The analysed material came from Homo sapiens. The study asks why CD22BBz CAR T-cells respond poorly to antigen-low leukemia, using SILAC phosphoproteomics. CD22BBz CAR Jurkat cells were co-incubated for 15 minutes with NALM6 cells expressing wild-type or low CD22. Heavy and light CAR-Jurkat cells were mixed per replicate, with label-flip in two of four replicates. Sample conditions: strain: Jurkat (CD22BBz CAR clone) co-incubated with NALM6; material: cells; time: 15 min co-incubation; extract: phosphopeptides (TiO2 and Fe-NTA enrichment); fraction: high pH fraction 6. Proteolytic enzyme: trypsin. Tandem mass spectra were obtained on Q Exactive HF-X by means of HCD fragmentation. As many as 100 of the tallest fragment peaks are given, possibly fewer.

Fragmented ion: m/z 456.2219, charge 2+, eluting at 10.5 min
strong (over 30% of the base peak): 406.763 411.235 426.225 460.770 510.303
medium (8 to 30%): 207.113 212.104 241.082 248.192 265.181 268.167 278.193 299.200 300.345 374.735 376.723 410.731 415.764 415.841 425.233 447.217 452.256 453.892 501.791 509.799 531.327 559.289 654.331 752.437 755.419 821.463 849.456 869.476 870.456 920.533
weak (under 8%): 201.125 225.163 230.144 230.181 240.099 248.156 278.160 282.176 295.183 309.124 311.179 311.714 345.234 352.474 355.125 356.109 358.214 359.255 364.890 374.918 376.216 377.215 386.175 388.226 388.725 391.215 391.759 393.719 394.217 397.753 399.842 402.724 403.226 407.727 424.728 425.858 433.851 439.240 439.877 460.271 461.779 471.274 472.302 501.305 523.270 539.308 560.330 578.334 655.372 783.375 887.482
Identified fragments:
| m/z | ion |
|---|---|
| 295.18 | y2 |
| 426.23 | y3 |
| 539.31 | y4 |
| 654.33 | y5 |
| 783.38 | y6 |
| 278.16 | y2-NH3 |
| 240.10 | b2-H2O |
| 241.08 | b2-NH3 |
| 355.13 | b3-H2O |
| 356.11 | b3-NH3 |
| 447.22 | p-H2O++ |
What it could be:
1) QEDIMNR[+6.0201] (0.90)
PTMs: a heavy SILAC label on R7
Calculated mass: 910.4274 Da
Precursor error: +2.0 ppm
Bonds covered: 5 of 6
Organism: Homo sapiens
Stretches of unproven order: N6-R7